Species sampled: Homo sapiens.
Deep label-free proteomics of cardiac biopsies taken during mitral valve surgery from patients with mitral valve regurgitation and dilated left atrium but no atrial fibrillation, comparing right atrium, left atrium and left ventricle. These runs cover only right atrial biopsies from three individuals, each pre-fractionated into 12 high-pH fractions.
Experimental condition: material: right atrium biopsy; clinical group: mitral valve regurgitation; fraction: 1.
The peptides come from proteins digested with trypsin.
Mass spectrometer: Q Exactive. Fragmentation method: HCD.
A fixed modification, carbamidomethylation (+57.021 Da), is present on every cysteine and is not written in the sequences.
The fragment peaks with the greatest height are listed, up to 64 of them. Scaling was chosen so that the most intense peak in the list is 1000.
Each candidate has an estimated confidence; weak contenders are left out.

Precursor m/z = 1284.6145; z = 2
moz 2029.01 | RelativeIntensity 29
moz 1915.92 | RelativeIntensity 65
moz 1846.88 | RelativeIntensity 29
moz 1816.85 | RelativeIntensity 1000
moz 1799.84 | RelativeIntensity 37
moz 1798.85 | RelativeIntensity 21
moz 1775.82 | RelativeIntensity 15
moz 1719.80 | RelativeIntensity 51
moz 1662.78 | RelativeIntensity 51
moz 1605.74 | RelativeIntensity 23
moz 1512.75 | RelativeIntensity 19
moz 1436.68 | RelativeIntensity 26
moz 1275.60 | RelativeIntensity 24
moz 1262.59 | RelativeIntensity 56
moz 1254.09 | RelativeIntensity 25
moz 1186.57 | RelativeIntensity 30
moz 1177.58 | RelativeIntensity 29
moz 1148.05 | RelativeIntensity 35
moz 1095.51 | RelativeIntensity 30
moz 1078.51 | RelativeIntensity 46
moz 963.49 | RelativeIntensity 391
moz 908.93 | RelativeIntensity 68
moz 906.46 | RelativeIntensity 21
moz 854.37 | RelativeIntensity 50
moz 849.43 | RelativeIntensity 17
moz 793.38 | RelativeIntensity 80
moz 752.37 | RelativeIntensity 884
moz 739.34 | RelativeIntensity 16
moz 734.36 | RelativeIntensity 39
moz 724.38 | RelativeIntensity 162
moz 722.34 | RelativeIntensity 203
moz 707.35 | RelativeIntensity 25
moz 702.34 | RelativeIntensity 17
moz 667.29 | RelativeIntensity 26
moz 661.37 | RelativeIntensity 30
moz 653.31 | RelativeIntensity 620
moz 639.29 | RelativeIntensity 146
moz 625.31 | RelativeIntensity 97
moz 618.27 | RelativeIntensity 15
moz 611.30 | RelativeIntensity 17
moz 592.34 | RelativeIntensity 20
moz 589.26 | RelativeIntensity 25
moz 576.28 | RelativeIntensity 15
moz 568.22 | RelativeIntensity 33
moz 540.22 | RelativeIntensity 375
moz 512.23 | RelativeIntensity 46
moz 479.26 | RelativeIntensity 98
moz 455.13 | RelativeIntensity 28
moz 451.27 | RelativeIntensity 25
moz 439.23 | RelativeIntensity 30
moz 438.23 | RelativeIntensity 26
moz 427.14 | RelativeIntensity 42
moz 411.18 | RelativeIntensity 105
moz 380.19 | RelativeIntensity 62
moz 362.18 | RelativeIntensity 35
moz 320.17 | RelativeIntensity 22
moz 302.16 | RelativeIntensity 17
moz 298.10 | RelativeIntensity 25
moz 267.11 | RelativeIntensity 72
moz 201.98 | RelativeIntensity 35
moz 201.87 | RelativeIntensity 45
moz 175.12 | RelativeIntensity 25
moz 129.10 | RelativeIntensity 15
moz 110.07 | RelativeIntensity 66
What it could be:
#1 LCHELVPGPECVVDGLAPGETYR (99%)
Modified residues: only the fixed ones
Chemical formula: C111H174N30O36S2
Theoretical neutral mass: 2567.2148 Da
Share of listed intensity explained: 85%
Cleavages seen: 15 of 22
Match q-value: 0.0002
Protein match: Obscurin (OBSCN, Q5VST9)
Species: Homo sapiens
Observed mass: 2567.214 Da
Annotation:
175.12 → y1
439.23 → y3
722.34 → y6
793.38 → y7
963.49 → y9
1078.51 → y10
1177.58 → y11
1436.68 → y13
1719.80 → y16
1816.85 → y17
908.93 → y17^2+
1915.92 → y18
2029.01 → y19
1148.05 → y21^2+
411.18 → b3
540.22 → b4
653.31 → b5
752.37 → b6
849.43 → b7
906.46 → b8
1605.74 → b14
1846.88 → b17
320.17 → y2-H2O
1798.85 → y17-H2O
734.36 → b6-H2O
512.23 → a4
625.31 → a5
724.38 → a6
1275.60 → parent-H2O^2+
267.11 → internal-HE
298.10 → internal-CH
362.18 → internal-HEL-H2O
380.19 → internal-HEL
427.14 → internal-CHE
479.26 → internal-HELV
110.07 → H immonium
1799.84 → y17-H2O iso1